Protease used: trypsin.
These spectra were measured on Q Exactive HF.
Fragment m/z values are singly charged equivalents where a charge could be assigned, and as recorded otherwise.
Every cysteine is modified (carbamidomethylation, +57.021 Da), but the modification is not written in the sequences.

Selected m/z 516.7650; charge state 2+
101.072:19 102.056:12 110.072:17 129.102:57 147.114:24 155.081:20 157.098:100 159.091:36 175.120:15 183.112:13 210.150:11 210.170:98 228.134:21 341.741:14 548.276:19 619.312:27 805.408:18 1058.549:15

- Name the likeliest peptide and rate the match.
  VGAWASAQSR (prob. 99%)

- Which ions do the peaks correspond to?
  175.120,y_1
548.276,y_5
619.312,y_6
805.408,y_7
157.098,b_2
228.134,b_3
129.102,a_2
101.072,imm. Q
159.091,imm. W

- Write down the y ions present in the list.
  y1, y5, y6 and y7.

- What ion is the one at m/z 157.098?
  The m/z 157.098 peak is b_2, meaning the first 2 residues (VG), charge 1+.

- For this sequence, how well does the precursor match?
  theoretical_mz=516.7647; error=+0.6 ppm.

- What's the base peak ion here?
  m/z 157.098 is identified as b_2, representing the first 2 residues (VG), charge 1+.